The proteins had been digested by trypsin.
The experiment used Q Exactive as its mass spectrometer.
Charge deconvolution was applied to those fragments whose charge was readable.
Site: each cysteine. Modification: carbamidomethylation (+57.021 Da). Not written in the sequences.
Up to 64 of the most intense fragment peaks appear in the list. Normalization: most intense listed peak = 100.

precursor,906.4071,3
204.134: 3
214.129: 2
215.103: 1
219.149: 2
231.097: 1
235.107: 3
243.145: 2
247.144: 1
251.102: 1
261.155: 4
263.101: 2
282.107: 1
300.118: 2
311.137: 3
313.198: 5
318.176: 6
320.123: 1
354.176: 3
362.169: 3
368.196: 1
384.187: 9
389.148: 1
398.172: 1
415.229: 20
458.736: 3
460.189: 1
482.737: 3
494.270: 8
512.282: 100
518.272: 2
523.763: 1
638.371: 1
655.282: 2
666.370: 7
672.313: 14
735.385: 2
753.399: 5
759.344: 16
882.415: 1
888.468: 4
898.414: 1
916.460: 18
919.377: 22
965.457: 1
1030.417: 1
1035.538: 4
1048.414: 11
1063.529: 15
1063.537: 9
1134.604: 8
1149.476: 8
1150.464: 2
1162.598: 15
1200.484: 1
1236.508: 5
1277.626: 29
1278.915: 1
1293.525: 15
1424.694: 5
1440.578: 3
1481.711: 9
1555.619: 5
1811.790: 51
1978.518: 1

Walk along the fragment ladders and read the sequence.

The precursor at m/z 906.4071 with charge 3+ has a neutral mass of 2716.199 Da.

y ions, from the C-terminus, starting at water plus a proton (19.018):
y2 204.134: +185.116 = a gap, perhaps G + K
y3 261.155: +57.021 = G
y4 318.176: +57.021 = G
y5 415.229: +97.053 = P
y6 512.282: +97.053 = P
y7 672.313: +160.031 = C(+57.02)
y8 759.344: +87.031 = S
y9 919.377: +160.033 = C(+57.02)
y10 1048.414: +129.037 = E
y11 1149.476: +101.062 = T
y12 1236.508: +87.032 = S
y13 1293.525: +57.017 = G
y14 1440.578: +147.053 = F
y15 1555.619: +115.041 = D
Going from the last y ion to the whole peptide (MH+): 1161.59 = a gap, left open

b series from the N-terminal end, starting value H+ (1.007):
b2 214.129: +213.122 = a gap, perhaps G + R, or N + V
b3 313.198: +99.069 = V
b(n) 666.370: +353.172 = a gap, left open
b(n) 753.399: +87.029 = S
b(n) 916.460: +163.061 = Y
b(n) 1063.529: +147.069 = F
b(n) 1162.598: +99.069 = V
b(n) 1277.626: +115.028 = D
b(n) 1424.694: +147.068 = F
b(n) 1481.711: +57.017 = G

Putting the steps together: [213.122]V[353.172]SYFVDFGSTECSCPPGG[185.116]. This is not a full sequence.

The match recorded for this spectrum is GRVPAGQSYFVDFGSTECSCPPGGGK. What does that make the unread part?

213.122: GR, 213.123 by calculation
353.172: PAGQ, 353.170 by calculation
185.116: GK, 185.116 by calculation
Total: 2716.201 Da calculated, 2716.199 Da from the precursor.

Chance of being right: 0.99
Annotated peaks: [(512.28, "y6"), (1277.63, "b12"), (919.38, "y9"), (415.23, "y5"), (916.46, "b9"), (759.34, "y8"), (1162.60, "b11"), (1293.53, "y13"), (1063.53, "b10"), (672.31, "y7"), (1048.41, "y10"), (1481.71, "b14"), (1149.48, "y11"), (1134.60, "a11"), (666.37, "b7"), (318.18, "y4"), (753.40, "b8"), (1424.69, "b13"), (1555.62, "y15"), (313.20, "b3"), (1236.51, "y12"), (888.47, "a9"), (261.16, "y3"), (1035.54, "a10"), (362.17, "int. FVD"), (1440.58, "y14"), (458.74, "b9(2+)"), (204.13, "y2"), (311.14, "int. YF"), (354.18, "int. PAGQ"), (235.11, "int. DF-28"), (214.13, "b2"), (219.15, "int. FV-28"), (263.10, "int. DF"), (735.39, "b8-18"), (655.28, "y7-17"), (243.15, "y3-18"), (460.19, "y9(2+)"), (398.17, "int. SYF"), (251.10, "int. SY"), (247.14, "int. FV"), (523.76, "b10-17(2+)"), (368.20, "b8-18(2+)"), (215.10, "int. VD"), (320.12, "int. DFG"), (1030.42, "y10-18"), (231.10, "int. TE"), (638.37, "a7")]